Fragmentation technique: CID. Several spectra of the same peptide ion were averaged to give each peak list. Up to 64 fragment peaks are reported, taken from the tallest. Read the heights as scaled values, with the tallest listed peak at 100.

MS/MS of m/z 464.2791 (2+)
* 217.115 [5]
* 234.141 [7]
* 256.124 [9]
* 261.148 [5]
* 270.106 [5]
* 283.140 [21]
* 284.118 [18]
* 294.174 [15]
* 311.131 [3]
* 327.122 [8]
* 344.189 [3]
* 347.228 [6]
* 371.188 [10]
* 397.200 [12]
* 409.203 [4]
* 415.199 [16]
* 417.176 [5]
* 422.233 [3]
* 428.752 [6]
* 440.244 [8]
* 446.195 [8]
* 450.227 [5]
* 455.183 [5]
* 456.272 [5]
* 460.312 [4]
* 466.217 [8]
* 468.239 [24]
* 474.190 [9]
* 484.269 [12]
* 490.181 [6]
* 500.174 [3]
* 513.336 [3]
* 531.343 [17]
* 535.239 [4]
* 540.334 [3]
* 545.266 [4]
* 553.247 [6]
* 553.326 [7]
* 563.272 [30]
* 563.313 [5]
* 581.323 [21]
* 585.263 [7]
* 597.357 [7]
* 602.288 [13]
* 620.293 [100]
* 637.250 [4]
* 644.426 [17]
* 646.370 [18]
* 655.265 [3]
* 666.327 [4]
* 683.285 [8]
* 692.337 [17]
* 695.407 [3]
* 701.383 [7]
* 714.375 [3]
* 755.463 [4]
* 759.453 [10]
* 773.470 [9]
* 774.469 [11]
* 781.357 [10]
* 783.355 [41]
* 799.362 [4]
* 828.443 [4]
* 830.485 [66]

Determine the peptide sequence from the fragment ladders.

The neutral mass of the precursor (m/z 464.2791, 2+) is 926.544 Da.

y ions, from the C-terminus, starting at water plus a proton (19.018):
y2 234.141: +215.123 = a gap, perhaps K + S
y3 347.228: +113.087 = L/I
y4 460.312: +113.084 = L/I
y5 531.343: +71.031 = A
y6 644.426: +113.083 = L/I
y7 773.470: +129.044 = E
y8 830.485: +57.015 = G
Spacing between the final y ion and MH+: 97.07 = P

The b ladder begins at 1.007 (a proton) and is read from the N-terminus:
b ion 284.118: +283.111 = an unresolved gap
b ion 397.200: +113.082 = L/I
b ion 468.239: +71.039 = A
b ion 581.323: +113.084 = L/I
From the last b ion to the whole peptide (MH+, less water): 328.22 = an unresolved gap

The steps fix PGELALL[215.123], where a mass stands for residues that they leave open. Each L may be isoleucine.

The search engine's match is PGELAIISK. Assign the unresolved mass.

The gap of 215.123 is SK, calculated 215.127.
Calculated mass 926.544 Da; observed 926.544 Da.

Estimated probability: 0.99
Annotation:
- y2, 234.141
- y3, 347.228
- y4, 460.312
- y5, 531.343
- y6, 644.426
- y7, 773.470
- y8, 830.485
- b3, 284.118
- b4, 397.200
- b5, 468.239
- b6, 581.323
- y2-NH3, 217.115
- y5-H2O, 513.336
- y7-H2O, 755.463
- b5-H2O, 450.227
- b6-H2O, 563.313
- a3, 256.124
- a5, 440.244
- a6, 553.326
- internal GELA, 371.188